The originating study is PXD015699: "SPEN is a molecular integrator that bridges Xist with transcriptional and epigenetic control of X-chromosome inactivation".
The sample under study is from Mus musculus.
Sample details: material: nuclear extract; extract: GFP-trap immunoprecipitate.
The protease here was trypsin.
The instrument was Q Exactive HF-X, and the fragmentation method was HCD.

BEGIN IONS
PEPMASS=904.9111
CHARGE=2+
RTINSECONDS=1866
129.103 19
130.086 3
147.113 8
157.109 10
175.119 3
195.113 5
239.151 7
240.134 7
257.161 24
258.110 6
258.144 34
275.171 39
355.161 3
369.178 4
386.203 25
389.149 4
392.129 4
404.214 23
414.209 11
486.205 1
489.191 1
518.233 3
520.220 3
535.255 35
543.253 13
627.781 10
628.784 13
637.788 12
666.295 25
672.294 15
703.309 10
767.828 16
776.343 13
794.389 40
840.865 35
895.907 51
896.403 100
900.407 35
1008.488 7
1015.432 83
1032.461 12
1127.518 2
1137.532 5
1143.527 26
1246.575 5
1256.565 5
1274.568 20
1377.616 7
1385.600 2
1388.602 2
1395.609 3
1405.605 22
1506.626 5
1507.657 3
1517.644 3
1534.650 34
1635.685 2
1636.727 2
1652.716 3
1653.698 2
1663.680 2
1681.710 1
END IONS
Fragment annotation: {"147.11": "y1", "275.17": "y2", "404.21": "y3", "535.26": "y4", "666.30": "y5", "794.39": "y6", "1008.49": "y8", "1137.53": "y9", "1395.61": "y11", "1652.72": "y13", "414.21": "b3", "543.25": "b4", "672.29": "b5", "900.41": "b7", "1015.43": "b8", "1143.53": "b9", "1274.57": "b10", "637.79": "b10²⁺", "1405.61": "b11", "703.31": "b11²⁺", "1534.65": "b12", "767.83": "b12²⁺", "129.10": "y1-H2O", "130.09": "y1-NH3", "257.16": "y2-H2O", "258.14": "y2-NH3", "386.20": "y3-H2O", "518.23": "y4-NH3", "1635.69": "y13-NH3", "1256.57": "b10-H2O", "628.78": "b10-H2O²⁺", "1246.58": "a10", "1377.62": "a11", "895.91": "parent-H2O²⁺", "896.40": "parent-NH3²⁺", "258.11": "int(QE)", "389.15": "int(MEQ)", "392.13": "int(MME)"}
Top hit: RQEEEEVDKMMEQK
Reliability: firm
Theoretical neutral mass: 1807.8080 Da
Precursor error: -0.2 ppm
Matched intensity: 85%
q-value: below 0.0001
From protein: G protein pathway suppressor 2 (Gps2, Q921N8)
Protein's organism: Mus musculus